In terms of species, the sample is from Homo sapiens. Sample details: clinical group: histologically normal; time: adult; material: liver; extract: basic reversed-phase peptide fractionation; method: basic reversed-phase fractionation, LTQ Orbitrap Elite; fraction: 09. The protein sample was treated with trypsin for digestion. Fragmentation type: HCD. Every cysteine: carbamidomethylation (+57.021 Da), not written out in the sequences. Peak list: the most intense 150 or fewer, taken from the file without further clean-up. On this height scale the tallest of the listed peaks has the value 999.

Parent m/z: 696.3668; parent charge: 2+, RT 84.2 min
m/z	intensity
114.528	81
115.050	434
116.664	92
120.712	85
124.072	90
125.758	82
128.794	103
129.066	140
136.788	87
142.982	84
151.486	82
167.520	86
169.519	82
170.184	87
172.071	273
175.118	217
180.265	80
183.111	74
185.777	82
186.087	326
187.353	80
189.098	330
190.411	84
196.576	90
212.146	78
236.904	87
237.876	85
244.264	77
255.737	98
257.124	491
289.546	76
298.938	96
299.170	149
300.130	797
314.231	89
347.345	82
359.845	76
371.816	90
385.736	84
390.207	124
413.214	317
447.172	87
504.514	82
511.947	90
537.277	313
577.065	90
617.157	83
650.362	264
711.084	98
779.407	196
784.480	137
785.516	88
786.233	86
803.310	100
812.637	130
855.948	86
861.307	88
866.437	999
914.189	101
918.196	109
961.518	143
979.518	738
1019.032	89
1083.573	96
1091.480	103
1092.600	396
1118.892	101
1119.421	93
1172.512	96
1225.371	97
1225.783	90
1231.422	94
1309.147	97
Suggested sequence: (+43.01)-AGQLLSELFTNR (confidence 0.70); (+43.01)-AGQLISELFTNR (confidence 0.30)
The I/L forms fit the peaks equally well.
Observed mass: 1390.719 Da
Peak identities under the best match: 866.437 y7, 300.130 b3, 979.518 y8, 115.050 b1, 1092.600 y9, 186.087 int GQ, 413.214 b4, 537.277 y4, 172.071 b2, 650.362 y5, 175.118 y1, 779.407 y6, 299.170 int GQL, 390.207 y3